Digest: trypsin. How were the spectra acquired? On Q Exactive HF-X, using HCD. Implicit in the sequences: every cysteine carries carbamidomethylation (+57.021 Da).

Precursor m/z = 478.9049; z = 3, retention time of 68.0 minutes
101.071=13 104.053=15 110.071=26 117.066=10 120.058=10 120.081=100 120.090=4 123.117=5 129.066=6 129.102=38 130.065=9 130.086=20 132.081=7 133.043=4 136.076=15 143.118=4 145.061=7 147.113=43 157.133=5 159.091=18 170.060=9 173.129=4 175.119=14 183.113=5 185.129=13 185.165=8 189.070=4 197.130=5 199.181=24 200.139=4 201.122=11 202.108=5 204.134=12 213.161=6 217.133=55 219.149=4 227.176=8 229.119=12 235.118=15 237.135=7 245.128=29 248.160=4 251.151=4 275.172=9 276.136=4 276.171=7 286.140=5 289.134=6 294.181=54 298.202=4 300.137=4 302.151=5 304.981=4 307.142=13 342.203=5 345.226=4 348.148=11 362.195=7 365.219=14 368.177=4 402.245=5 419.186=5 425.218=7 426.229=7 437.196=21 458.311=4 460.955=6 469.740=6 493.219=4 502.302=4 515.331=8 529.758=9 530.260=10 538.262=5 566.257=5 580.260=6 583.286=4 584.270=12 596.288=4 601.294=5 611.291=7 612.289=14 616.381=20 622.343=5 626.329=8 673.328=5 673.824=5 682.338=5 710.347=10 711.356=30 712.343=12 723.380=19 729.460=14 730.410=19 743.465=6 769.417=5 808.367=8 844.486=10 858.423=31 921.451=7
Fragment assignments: imm(Q) at 101.071 | imm(M) at 104.053 | imm(H) at 110.071 | imm(F) at 120.081 | y1-H2O at 129.102 | y1-NH3 at 130.086 | y1 at 147.113 | y2 at 204.134 | b2 at 235.118 | y3 at 275.172 | internal-GFA at 276.136 | internal-PMA at 300.137 | internal-PFG at 302.151 | b3-H2O at 348.148 | y7²⁺ at 362.195 | b4-H2O at 419.186 | b4 at 437.196 | b5-H2O at 566.257 | b5 at 584.270 | y6 at 626.329 | y7 at 723.380
Candidate: HPMAFQPFGFAGK - very high, 99%
Modified residues: none; Calculated mass: 1433.6914 Da; Bonds covered: 8 of 12; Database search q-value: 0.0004